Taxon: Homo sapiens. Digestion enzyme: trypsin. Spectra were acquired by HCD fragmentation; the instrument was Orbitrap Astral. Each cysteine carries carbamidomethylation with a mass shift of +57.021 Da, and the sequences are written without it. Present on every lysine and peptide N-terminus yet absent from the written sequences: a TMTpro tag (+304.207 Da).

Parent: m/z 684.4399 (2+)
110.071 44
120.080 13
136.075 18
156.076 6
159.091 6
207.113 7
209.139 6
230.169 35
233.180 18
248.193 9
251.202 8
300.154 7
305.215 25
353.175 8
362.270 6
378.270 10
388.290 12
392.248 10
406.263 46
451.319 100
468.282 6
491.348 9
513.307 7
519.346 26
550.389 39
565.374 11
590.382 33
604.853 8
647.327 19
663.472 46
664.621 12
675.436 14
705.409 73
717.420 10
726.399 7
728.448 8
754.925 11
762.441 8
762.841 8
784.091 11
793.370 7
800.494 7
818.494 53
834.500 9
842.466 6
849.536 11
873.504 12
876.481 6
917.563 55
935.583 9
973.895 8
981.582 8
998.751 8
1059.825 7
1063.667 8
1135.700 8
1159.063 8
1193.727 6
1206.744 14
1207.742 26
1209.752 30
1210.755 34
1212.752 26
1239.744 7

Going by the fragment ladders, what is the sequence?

Precursor m/z 684.4399, charge 2+, neutral mass 1366.865 Da.

y ions, from the C-terminus, starting at water plus a proton (19.018):
y1 451.319: +432.301 = K(+304.21)
y2 550.389: +99.070 = V
y3 663.472: +113.083 = L/I
y ion 849.536: +186.064 = a gap that fits W, or A + D, or E + G (order open)
From the end of the y ladder to the whole peptide (MH+): 518.34 = a gap that fits L/I + T, after taking off the terminal +304.21 (order open)

In the b series, reading runs from the N-terminus and begins at a proton (1.007):
b1 406.263: +405.256 = T with the terminal +304.21
b2 519.346: +113.083 = L/I
b3 590.382: +71.036 = A
b4 705.409: +115.027 = D
b5 818.494: +113.085 = L/I
b6 917.563: +99.069 = V
Last b ion to MH+ minus water: 432.30 = K(+304.21)

The matching peptide is TLADIVK; 1366.868 Da is its calculated mass. These steps cannot tell L from I.

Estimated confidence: 0.99
Explained peaks: 300.154 = internal-LAD, 305.215 = whole tag, 378.270 = a1, 406.263 = b1, 451.319 = y1, 491.348 = a2, 519.346 = b2, 550.389 = y2, 590.382 = b3, 663.472 = y3, 675.436 = parent-H2O^2, 705.409 = b4, 818.494 = b5, 849.536 = y5, 917.563 = b6